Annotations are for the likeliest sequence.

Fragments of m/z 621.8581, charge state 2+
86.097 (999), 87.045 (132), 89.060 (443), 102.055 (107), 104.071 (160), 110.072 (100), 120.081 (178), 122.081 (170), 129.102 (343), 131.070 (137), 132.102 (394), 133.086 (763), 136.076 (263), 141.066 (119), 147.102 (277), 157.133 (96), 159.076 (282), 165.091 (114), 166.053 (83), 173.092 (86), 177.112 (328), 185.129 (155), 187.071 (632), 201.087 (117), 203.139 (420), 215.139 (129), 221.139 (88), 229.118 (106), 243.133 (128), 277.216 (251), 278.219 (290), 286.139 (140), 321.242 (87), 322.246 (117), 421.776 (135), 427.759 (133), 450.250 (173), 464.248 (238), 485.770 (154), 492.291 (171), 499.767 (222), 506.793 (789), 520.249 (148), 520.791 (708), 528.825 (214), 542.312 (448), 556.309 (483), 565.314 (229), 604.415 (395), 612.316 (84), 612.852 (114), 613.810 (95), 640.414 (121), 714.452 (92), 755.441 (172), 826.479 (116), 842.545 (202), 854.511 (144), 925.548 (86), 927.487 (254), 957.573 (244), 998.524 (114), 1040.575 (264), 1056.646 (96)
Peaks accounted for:
mz,ion
86.10,immonium L/I
520.79,b9 2+
187.07,b2
556.31,b10 2+
203.14,y2
132.10,y1
159.08,a2
1040.58,b9
927.49,b8
957.57,y8
464.25,b8 2+
528.83,y9 2+
842.55,y7
185.13,y2-H2O
286.14,b3
421.78,y7 2+
612.85,precursor-H2O 2+
102.06,immonium E
1056.65,y9
714.45,y6
Best candidate: GEVDKRELIAL (secure, 99%)
Modified residues: none | Elemental formula: C54H95N15O18 | Precursor mass error: +3.0 ppm | Explained intensity: 41% | Cleavages seen: 7 of 10 | From protein: Activating signal cointegrator 1 complex subunit 3 (ASCC3, Q8N3C0) | Location: 2120-2130 | Taxon: Homo sapiens | Precursor neutral mass: 1241.702 Da

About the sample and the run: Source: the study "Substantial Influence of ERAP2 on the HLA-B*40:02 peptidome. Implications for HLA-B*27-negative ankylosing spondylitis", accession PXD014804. In terms of species, the sample is from Homo sapiens. The sample: strain: HMy2.C1R transfected with HLA-B*40:02; material: B lymphoblastoid cells; extract: HLA class I-bound peptides (W6/32 immunoaffinity, acid elution). The workflow contained no protease digestion step. Fragmentation was carried out by HCD, with Q Exactive as the instrument.